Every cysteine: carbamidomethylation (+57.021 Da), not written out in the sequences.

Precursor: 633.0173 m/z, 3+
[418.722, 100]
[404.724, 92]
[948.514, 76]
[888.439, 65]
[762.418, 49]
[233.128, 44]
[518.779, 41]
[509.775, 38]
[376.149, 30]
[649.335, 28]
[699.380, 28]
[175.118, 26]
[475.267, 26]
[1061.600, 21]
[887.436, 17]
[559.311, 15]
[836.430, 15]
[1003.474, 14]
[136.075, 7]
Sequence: VSGRGELHLSVLIETMR
Confidence: strong, 90%
Elemental formula: C81H141N25O25S
Theoretical neutral mass: 1896.0251 Da
Precursor error: +2.6 ppm
Explained intensity: 63%
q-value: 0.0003
Protein: Large ribosomal subunit assembly factor BipA (typA, Q88CY5)
Organism: Pseudomonas putida
Stretches of unproven order: V1-L7, I13-M16
Peaks accounted for:
| m/z | ion |
|---|---|
| 418.722 | b8^2 |
| 948.514 | y8 |
| 762.418 | y6 |
| 518.779 | b10^2 |
| 509.775 | b10-18^2 |
| 649.335 | y5 |
| 699.380 | b7 |
| 175.118 | y1 |
| 475.267 | b9^2 |
| 1061.600 | y9 |
| 559.311 | b11-18^2 |
| 836.430 | b8 |

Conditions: The analysed material came from Pseudomonas putida KT2440. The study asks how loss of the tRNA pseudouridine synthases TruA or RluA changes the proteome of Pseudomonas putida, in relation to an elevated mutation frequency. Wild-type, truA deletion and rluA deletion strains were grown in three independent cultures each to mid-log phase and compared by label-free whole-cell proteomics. Experimental condition: strain: PaW85 (KT2440 isogenic); material: whole cells; genotype: rluA deletion; medium: M9 glucose + casamino acids; time: mid-log phase. Proteins were digested with trypsin. Instrument = LTQ Orbitrap XL.